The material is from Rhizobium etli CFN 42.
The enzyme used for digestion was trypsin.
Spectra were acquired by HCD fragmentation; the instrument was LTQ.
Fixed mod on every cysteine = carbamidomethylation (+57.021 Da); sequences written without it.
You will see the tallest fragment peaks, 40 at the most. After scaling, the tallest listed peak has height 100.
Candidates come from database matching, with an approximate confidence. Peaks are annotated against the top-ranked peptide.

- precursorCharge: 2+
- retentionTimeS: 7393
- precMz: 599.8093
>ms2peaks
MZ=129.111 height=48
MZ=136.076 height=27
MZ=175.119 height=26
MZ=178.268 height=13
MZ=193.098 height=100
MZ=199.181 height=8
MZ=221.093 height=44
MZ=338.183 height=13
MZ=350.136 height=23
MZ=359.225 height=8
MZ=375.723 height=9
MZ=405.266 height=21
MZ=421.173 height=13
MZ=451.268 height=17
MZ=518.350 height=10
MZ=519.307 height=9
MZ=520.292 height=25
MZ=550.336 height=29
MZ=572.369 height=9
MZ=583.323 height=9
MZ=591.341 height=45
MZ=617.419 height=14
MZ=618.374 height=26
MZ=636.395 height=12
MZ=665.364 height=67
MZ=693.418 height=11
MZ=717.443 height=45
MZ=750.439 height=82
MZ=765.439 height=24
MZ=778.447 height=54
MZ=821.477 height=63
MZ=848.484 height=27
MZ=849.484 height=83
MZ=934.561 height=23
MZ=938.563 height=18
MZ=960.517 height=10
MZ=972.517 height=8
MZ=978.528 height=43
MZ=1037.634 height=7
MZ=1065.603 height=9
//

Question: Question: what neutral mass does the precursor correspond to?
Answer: Subtract 1.00728 from the m/z and multiply the result by 2: 1197.604 Da.

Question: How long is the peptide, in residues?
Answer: Residue count: 10.

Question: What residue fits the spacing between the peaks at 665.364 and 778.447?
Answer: Here the gap is 113.083, a match for leucine or isoleucine (L/I) with its residue mass of 113.084.

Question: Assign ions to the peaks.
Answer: [(175.119, "y1"), (338.183, "y2"), (451.268, "y3"), (550.336, "y4"), (665.364, "y5"), (778.447, "y6"), (849.484, "y7"), (978.528, "y8"), (221.093, "b2"), (350.136, "b3"), (421.173, "b4"), (960.517, "y8-H2O"), (193.098, "a2"), (136.076, "imm(Y)")]

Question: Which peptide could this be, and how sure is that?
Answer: GYEAIDVLYR
How sure: confident
Other candidates: none

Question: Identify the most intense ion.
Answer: The identity of the m/z 193.098 peak is a2: the first 2 residues (GY), charge 1+, minus CO.

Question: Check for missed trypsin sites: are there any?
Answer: It has none.